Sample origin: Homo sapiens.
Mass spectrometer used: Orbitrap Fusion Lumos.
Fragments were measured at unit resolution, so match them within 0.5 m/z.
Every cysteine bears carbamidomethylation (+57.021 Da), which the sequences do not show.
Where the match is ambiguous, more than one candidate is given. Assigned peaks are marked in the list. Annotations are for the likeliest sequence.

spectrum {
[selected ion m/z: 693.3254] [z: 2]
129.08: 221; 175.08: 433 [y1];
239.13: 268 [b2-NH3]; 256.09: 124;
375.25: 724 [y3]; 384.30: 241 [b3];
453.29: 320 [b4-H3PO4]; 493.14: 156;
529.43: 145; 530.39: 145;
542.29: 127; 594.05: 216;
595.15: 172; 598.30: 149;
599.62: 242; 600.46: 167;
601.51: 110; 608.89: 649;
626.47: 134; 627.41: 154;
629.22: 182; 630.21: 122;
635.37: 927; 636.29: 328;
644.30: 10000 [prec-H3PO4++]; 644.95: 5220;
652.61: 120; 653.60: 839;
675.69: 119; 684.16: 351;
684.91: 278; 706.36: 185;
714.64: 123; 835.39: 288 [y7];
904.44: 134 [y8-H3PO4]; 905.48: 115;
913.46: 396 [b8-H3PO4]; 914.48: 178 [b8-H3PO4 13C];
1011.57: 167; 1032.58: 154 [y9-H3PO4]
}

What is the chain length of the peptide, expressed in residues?
11 residues long.

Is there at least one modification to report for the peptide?
The answer is yes: phosphorylation on S4.

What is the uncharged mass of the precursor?
M = (m/z − 1.00728) × 2 = 1384.636 Da.

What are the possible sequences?
VRKS(ph)ESEDSIR
Chance of being right: 90%
Lower-ranked matches: VRKSES(ph)EDSIR (prob. 5%)